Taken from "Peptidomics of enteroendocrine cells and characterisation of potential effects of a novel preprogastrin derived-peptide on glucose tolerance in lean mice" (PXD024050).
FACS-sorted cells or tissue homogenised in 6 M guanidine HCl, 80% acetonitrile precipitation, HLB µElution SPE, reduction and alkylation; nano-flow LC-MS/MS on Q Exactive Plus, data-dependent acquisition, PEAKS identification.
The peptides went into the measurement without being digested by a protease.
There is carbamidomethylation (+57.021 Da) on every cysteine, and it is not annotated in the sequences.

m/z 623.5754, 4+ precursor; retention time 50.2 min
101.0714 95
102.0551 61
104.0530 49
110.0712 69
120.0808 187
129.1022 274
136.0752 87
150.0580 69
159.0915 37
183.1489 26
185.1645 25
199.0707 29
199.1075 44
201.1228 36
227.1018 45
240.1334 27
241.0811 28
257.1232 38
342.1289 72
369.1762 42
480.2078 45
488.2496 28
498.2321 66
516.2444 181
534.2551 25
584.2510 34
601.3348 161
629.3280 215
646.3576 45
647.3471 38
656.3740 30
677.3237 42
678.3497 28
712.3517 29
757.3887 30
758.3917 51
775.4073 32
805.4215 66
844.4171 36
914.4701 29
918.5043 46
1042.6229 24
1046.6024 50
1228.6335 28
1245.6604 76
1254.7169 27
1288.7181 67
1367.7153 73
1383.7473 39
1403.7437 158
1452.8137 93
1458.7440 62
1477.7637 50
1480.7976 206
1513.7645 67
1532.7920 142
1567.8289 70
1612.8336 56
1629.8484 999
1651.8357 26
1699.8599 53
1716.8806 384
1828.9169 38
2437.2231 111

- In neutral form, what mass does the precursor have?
  2490.272 Da, where the mass equals 4 times (m/z − 1.00728).

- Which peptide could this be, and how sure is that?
  EEKFIQSPEDLEKLKKDGNLM
Estimated probability: 0.99

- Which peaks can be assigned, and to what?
  - immonium Q, 101.07
- a1, 102.06
- immonium M, 104.05
- immonium F, 120.08
- y1, 150.06
- int. PE-CO, 199.11
- int. PE, 227.10
- b2-H2O, 241.08
- int. PED, 342.13
- b3-H2O, 369.18
- b4-H2O, 516.24
- b4, 534.26
- int. PEDLE, 584.25
- b5-H2O, 629.33
- b5, 647.35
- y6, 677.32
- int. PEDLEK, 712.35
- b6-H2O, 757.39
- y13-NH3++, 758.39
- y7, 805.42
- b7-H2O, 844.42
- y16-NH3++, 914.47
- y8, 918.50
- y9, 1046.60
- y11, 1288.72
- y12, 1403.74
- y13, 1532.79
- y14-NH3, 1612.83
- y14, 1629.85
- y15-NH3, 1699.86
- y15, 1716.88

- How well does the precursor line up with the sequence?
  The m/z calculates to 623.5742, so the error is +2.0 ppm.

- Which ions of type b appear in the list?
  b4 and b5.